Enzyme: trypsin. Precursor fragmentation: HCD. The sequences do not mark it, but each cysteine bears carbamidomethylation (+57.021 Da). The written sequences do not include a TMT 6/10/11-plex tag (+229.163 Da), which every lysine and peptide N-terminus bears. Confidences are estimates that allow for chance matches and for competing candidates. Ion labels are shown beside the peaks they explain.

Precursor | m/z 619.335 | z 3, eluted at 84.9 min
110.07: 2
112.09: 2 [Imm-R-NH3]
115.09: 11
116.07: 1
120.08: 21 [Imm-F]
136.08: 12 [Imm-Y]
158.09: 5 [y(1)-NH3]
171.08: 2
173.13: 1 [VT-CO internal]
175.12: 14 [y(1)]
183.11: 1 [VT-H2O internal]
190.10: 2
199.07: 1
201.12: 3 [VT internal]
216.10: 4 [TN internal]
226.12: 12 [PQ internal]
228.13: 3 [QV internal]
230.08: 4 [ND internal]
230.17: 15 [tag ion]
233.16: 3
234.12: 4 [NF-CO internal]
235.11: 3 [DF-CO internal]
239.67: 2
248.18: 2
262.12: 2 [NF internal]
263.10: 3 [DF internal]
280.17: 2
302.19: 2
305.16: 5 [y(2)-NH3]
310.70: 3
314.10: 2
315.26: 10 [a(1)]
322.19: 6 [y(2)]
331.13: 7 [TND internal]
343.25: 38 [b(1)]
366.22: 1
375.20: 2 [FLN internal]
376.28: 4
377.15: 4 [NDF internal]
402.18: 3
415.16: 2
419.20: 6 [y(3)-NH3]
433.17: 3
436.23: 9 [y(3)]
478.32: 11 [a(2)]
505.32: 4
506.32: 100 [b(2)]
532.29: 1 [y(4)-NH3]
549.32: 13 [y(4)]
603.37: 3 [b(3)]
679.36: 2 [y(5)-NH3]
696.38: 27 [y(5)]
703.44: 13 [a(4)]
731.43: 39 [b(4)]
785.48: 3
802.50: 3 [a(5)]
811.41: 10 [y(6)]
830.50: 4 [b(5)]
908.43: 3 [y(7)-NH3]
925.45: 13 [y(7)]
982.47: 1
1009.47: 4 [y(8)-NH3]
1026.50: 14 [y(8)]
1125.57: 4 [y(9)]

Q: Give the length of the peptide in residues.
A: The peptide is 13 residues long.

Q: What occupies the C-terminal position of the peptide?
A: R (arginine).

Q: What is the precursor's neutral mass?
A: Neutral mass: 1854.983 Da; formula: (m/z − 1.00728) × 3.

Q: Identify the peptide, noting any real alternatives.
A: LYPQVTNDFLNFR
Est. probability: 99%
Competing matches: n/a

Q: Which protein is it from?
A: Pyruvate carboxylase (Pcb, Q0E9E2), residues 1030 to 1042; it is shared, with other genes numbering 1.

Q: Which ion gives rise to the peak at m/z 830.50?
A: The signal at m/z 830.50 is annotated b(5): the first 5 residues (LYPQV), charge 1+.

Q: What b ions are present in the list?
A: b1, b2, b3, b4 and b5.